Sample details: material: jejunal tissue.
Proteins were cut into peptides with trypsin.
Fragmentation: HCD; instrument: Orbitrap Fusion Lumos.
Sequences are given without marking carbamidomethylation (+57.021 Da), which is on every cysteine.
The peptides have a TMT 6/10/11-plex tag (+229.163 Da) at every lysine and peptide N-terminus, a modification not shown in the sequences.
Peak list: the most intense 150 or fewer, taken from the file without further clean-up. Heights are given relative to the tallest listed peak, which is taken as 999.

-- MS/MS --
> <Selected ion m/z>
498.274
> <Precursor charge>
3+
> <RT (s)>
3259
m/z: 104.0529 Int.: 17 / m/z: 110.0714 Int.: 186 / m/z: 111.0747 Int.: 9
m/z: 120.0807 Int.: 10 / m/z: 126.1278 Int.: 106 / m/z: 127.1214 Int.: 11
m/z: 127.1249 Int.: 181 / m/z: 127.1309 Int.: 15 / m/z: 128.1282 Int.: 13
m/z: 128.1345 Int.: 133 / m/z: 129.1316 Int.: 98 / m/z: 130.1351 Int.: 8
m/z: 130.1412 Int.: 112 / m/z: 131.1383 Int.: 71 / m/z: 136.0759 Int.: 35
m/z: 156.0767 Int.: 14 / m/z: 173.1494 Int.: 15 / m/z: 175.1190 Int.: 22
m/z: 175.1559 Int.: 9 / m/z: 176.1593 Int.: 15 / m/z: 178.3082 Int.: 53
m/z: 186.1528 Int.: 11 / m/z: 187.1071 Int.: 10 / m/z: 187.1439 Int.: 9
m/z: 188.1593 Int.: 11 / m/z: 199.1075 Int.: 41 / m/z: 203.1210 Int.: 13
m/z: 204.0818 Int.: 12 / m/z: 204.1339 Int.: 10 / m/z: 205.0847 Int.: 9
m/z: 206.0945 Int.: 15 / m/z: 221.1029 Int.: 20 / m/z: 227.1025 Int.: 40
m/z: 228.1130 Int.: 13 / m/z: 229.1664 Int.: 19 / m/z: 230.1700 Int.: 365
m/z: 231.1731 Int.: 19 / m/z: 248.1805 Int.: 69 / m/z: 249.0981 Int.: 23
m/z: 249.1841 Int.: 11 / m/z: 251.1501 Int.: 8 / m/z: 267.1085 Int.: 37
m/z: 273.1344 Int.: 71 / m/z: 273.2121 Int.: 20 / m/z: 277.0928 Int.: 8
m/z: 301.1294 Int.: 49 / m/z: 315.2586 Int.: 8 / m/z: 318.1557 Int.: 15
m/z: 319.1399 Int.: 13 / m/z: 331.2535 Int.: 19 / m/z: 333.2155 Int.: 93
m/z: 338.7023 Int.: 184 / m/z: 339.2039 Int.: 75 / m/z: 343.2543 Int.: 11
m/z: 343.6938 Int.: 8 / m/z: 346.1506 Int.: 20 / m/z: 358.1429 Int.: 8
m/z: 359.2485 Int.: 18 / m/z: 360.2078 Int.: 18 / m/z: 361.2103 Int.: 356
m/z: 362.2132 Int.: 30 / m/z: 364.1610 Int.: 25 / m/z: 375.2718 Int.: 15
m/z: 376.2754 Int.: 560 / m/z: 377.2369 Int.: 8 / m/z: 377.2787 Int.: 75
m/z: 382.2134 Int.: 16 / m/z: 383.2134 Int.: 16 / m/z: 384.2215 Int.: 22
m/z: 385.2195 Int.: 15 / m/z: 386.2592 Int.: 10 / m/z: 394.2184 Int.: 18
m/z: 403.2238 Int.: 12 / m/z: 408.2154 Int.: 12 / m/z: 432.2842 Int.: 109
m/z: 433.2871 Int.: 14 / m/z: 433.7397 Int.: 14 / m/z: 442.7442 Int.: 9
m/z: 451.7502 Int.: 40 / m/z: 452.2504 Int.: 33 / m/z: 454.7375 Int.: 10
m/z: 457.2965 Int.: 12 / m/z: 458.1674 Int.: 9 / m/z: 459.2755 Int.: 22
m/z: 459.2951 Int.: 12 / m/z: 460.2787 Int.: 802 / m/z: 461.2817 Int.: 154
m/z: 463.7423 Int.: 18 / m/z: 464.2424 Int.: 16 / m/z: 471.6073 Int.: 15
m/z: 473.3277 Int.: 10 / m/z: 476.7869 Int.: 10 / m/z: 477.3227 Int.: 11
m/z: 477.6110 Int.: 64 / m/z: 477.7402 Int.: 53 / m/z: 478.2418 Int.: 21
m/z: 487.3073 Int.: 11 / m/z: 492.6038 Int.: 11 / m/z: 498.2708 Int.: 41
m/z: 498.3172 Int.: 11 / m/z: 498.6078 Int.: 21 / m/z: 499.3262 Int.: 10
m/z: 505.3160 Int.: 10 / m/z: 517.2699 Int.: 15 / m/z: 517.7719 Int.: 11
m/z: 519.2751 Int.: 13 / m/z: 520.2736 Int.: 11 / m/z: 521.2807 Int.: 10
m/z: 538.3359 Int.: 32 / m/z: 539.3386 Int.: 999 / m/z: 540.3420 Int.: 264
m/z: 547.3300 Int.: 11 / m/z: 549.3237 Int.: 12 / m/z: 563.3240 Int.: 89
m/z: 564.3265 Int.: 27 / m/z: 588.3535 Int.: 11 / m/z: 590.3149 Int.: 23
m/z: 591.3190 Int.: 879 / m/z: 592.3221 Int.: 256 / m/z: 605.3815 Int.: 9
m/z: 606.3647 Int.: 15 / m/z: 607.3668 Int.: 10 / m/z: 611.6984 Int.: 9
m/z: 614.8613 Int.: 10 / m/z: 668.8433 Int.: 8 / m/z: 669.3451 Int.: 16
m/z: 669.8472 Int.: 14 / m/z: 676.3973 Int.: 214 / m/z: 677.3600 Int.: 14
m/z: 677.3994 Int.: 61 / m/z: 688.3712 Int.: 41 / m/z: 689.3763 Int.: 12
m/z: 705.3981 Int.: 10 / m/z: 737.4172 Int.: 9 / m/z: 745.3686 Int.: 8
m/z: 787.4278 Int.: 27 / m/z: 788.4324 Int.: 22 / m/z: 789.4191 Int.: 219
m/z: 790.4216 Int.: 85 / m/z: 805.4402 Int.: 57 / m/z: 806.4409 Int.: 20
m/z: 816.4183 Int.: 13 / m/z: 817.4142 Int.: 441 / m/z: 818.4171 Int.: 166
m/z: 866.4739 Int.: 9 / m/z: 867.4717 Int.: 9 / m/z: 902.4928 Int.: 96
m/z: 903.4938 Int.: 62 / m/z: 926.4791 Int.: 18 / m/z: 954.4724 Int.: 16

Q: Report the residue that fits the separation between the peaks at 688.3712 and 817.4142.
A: gap=129.0430; residue=glutamate (E); residue mass=129.0426

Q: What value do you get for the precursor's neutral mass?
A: Neutral mass = 3 × (m/z − 1.00728) = 1491.800 Da.

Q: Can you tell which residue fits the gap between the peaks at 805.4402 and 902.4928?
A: The two peaks differ by 97.0526; this matches proline (P), residue mass 97.0528.

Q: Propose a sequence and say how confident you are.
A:
1) MVMPEHYK: 0.99

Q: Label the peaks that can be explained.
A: y1 = 376.2754, y2 = 539.3386, y3 = 676.3973, y3++ = 338.7023, y4 = 805.4402, y4++ = 403.2238, y5 = 902.4928, y5++ = 451.7502, y6++ = 517.2699, b1 = 361.2103, b2 = 460.2787, b3 = 591.3190, b4 = 688.3712, b5 = 817.4142, b6 = 954.4724, b6++ = 477.7402, y1-NH3 = 359.2485, y4-H2O = 787.4278, y4-H2O++ = 394.2184, y5-H2O++ = 442.7442, a1 = 333.2155, a2 = 432.2842, a3 = 563.3240, a5 = 789.4191, a6 = 926.4791, prec+++ = 498.2708, internal-PE-CO = 199.1075, internal-PE = 227.1025, internal-EH-H2O = 249.0981, internal-EH = 267.1085, internal-HY-CO = 273.1344, internal-HY = 301.1294, internal-PEH-H2O = 346.1506, internal-MPE = 358.1429, internal-PEH = 364.1610, imm M = 104.0529, imm H = 110.0714, imm Y = 136.0759, tag ion = 230.1700, tag reporter = 126.1278, tag reporter = 127.1214, tag reporter = 127.1249, tag reporter = 127.1309, tag reporter = 128.1282, tag reporter = 128.1345, tag reporter = 129.1316, tag reporter = 130.1351, tag reporter = 130.1412, tag reporter = 131.1383, imm H M+1 = 111.0747, tag ion M+1 = 231.1731, y3++ M+1 = 339.2039, b1 M+1 = 362.2132, y1 M+1 = 377.2787, a2 M+1 = 433.2871, y5++ M+1 = 452.2504, b2 M+1 = 461.2817, b6++ M+1 = 478.2418, prec+++ M+1 = 498.6078, y6++ M+1 = 517.7719, y2 M+1 = 540.3420, a3 M+1 = 564.3265, b3 M+1 = 592.3221, y3 M+1 = 677.3994, b4 M+1 = 689.3763, y4-H2O M+1 = 788.4324, a5 M+1 = 790.4216, y4 M+1 = 806.4409, b5 M+1 = 818.4171, y5 M+1 = 903.4938